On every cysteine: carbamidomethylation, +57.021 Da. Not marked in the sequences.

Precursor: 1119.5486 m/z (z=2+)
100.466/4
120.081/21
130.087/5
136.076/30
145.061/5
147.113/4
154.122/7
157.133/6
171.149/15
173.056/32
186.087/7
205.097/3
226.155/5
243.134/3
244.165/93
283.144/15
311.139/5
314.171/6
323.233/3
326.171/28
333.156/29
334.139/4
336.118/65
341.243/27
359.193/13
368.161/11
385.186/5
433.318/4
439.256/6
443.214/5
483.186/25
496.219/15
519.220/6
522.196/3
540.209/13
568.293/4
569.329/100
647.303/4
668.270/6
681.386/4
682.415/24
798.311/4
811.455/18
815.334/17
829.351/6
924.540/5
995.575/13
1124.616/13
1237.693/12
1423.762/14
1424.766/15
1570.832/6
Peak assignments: 120.081: F immonium, 130.087: y1-NH3, 136.076: Y immonium, 145.061: a1, 147.113: y1, 173.056: b1, 186.087: int GQ, 205.097: int FG, 226.155: y2-H2O, 243.134: int EI, 244.165: y2, 283.144: int YF-CO, 311.139: int YF, 314.171: int IEA, 326.171: int PID, 333.156: int FGQ, 334.139: int FGE, 336.118: b2, 359.193: y3, 368.161: int YFG, 439.256: int LPID, 443.214: int EIEA, 483.186: b3, 496.219: int YFGQ, 522.196: b4-H2O, 540.209: b4, 569.329: y5, 668.270: b5, 682.415: y6, 798.311: b6-NH3, 811.455: y7, 815.334: b6, 924.540: y8, 995.575: y9, 1124.616: y10, 1237.693: y11, 1423.762: y13, 1424.766: y13 M+1, 1570.832: y14
First choice: [Carbamyl]-EYFGQFGEIEAIELPIDPK (very likely, 90%)
Modified residues: carbamylation on the N-terminus; Theoretical neutral mass: 2237.0892 Da; Precursor error: -2.9 ppm; Intensity explained: 88%; Backbone bonds with an ion: 16 of 18; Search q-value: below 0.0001; From protein: Heterogeneous nuclear ribonucleoprotein A/B (Hnrnpab, Q99020); Protein positions: 177-195; Taxon: Mus musculus; Neutral mass: 2237.083 Da

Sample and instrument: The sample material stems from Mus musculus. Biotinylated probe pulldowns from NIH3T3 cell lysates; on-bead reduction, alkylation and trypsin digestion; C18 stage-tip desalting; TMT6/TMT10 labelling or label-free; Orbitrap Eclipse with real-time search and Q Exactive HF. The sample: strain: NIH3T3; material: cell lysate; extract: biotinylated 20(S)-hydroxycholesterol probe pulldown. Enzyme: trypsin. Fragmentation method: HCD.